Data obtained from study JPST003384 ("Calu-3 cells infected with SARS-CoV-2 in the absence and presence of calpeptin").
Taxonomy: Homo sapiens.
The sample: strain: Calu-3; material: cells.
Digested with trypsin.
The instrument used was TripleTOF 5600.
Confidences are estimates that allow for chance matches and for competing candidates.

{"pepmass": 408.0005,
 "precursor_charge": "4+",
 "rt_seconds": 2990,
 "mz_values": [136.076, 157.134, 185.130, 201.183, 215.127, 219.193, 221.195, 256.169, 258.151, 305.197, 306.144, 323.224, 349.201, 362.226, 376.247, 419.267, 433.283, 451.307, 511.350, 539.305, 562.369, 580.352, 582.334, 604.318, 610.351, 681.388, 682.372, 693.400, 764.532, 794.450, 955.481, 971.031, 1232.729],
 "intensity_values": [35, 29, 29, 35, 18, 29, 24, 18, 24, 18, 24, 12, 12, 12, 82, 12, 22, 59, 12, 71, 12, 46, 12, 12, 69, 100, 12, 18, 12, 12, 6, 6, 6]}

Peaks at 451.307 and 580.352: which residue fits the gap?
Here the gap is 129.045, a match for glutamate (E) with its residue mass of 129.043.

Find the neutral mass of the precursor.
1627.973 Da = 4 × (m/z − 1.00728).

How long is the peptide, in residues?
10 residues long.

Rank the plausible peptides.
(+304.21)-AYAALAALEK(+304.21)
Chance of being right: 99%

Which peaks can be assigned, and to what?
[(136.076, "immonium Y"), (306.144, "internal-YAA"), (376.247, "b1"), (451.307, "y1"), (539.305, "b2"), (580.352, "y2"), (610.351, "b3"), (681.388, "b4"), (794.450, "b5")]